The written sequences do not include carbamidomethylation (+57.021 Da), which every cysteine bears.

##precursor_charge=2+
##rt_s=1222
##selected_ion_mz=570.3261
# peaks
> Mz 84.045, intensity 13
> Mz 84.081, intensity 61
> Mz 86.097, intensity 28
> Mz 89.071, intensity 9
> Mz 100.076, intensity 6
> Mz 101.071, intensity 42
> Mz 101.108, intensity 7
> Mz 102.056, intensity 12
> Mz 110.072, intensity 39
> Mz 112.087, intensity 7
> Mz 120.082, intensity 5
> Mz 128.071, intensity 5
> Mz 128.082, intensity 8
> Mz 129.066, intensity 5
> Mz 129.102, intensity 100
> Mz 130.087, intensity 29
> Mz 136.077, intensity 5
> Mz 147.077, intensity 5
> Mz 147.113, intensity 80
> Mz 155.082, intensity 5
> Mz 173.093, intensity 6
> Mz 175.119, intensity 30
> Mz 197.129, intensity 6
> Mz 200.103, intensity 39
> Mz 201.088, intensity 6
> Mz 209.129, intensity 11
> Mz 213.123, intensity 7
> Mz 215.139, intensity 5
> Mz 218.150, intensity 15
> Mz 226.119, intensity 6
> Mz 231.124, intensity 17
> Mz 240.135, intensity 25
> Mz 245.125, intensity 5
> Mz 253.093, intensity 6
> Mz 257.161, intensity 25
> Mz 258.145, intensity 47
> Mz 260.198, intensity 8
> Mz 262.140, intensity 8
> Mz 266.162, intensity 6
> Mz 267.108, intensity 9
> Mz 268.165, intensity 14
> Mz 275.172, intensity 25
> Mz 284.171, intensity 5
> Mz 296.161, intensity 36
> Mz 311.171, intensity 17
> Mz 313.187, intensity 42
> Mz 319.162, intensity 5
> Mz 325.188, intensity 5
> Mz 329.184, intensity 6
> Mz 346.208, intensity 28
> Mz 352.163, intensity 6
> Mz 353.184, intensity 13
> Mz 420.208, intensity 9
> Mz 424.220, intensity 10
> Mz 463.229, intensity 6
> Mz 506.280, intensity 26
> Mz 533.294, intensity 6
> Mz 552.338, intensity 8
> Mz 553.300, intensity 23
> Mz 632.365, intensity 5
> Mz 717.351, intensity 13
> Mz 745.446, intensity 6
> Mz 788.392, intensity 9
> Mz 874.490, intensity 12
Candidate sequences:
1) KHEIVLTGDK	almost certain
Modified residues: none
Monoisotopic mass: 1138.6346 Da
Mass error: +2.7 ppm
Backbone bonds with an ion: 9 of 9
Measured neutral mass: 1138.638 Da
Fragment annotation: [(84.045, "E-18 immonium"), (84.081, "K-17 immonium"), (86.097, "L/I immonium"), (101.108, "a(1)"), (102.056, "E immonium"), (110.072, "H immonium"), (129.102, "y(1)-18"), (130.087, "y(1)-17"), (147.113, "y(1)"), (258.145, "y(5)-18(2+)"), (262.140, "y(2)"), (266.162, "b(2)"), (319.162, "y(3)"), (420.208, "y(4)"), (506.280, "y(9)(2+)"), (533.294, "y(5)"), (632.365, "y(6)"), (745.446, "y(7)"), (874.490, "y(8)")]

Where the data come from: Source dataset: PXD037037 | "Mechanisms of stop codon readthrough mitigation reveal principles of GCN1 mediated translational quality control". Species listed for the study: Caenorhabditis elegans and Homo sapiens. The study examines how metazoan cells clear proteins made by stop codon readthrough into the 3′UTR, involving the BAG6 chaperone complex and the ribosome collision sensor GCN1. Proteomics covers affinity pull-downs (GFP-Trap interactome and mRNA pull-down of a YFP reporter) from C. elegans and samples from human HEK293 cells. Protease: trypsin. Instrument: Q Exactive HF; fragmentation: HCD.